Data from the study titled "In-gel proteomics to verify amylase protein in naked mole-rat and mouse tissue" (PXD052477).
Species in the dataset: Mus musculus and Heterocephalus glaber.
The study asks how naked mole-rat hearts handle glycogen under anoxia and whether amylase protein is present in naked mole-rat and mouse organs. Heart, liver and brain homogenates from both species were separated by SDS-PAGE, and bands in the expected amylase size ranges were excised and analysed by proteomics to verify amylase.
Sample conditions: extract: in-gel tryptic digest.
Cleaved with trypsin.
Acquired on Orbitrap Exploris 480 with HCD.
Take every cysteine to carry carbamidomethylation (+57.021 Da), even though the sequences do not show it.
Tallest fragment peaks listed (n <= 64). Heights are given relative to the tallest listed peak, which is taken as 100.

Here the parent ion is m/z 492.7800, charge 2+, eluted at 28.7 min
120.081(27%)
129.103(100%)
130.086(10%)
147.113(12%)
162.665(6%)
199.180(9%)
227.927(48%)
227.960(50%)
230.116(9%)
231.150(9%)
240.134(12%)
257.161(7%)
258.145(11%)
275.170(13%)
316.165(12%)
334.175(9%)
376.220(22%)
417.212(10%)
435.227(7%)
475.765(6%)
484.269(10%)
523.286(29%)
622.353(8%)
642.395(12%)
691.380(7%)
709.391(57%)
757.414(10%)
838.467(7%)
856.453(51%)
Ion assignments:
147.113 → y(1)
275.170 → y(2)
376.220 → y(3)
523.286 → y(4)
622.353 → y(5)
709.391 → y(6)
856.453 → y(7)
129.103 → y(1)-18
130.086 → y(1)-17
257.161 → y(2)-18
258.145 → y(2)-17
691.380 → y(6)-18
484.269 → p-17^2
316.165 → int FSV-18
334.175 → int FSV
120.081 → imm(F)
Peptide call: KFSVFTQK
Match probability: 0.99
Molecular formula: C47H73N11O12 | Mass error: +1.5 ppm | Bonds covered: 7 of 7